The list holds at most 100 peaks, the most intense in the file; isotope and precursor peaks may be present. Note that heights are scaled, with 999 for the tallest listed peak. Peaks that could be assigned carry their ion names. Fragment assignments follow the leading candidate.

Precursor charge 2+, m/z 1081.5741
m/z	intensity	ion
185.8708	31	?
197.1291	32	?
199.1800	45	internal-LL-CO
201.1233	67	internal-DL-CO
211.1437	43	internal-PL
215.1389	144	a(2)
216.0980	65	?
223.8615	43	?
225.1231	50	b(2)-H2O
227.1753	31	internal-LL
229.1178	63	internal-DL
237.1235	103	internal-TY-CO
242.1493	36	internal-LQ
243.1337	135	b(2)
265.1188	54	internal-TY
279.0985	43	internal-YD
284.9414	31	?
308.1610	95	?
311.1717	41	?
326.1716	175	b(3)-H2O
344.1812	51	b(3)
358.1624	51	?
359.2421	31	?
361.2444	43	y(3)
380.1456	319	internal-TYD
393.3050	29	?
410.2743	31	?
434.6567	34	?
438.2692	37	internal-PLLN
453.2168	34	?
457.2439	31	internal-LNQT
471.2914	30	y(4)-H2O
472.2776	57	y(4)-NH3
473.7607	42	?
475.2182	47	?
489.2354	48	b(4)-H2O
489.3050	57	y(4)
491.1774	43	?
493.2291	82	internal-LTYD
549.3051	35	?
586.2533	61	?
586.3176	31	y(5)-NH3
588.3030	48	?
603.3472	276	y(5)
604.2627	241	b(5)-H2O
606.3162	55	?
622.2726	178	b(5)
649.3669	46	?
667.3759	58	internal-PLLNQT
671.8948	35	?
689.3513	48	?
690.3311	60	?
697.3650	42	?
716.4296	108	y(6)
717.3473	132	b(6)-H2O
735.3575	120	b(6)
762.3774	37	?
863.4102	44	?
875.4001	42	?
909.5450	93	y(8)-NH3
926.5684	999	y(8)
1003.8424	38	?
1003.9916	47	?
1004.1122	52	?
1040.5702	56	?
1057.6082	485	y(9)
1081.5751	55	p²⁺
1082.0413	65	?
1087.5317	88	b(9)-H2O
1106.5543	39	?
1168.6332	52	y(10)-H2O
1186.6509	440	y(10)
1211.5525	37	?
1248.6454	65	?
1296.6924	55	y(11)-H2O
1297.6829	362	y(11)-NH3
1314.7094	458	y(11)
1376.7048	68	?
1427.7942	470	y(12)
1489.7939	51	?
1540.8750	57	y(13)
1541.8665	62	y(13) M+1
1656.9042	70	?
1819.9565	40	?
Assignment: ELTYDLLQEMPLLNQTIK
Probability: 99%
Modified residues: none
Theoretical neutral mass: 2161.1341 Da
Intensity explained: 78%
Bond coverage: 12 of 17
Protein: Lanosterol 14-alpha demethylase CYP51 (ERG11, P10614)
Organism: Saccharomyces cerevisiae
Stretches of unproven order: E1-L2, Y4-D5, P11-L12, T16-K18

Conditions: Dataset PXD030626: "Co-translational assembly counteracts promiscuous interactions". Organism of origin: Saccharomyces cerevisiae. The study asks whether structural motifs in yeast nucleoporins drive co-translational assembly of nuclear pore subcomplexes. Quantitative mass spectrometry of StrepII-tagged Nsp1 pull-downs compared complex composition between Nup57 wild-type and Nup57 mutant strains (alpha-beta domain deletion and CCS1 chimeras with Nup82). Experimental condition: material: affinity pull-down eluate. Protease: trypsin. The spectra were recorded on Orbitrap Fusion Lumos. Fragment peaks have been charge-reduced to 1+ wherever their charge could be determined.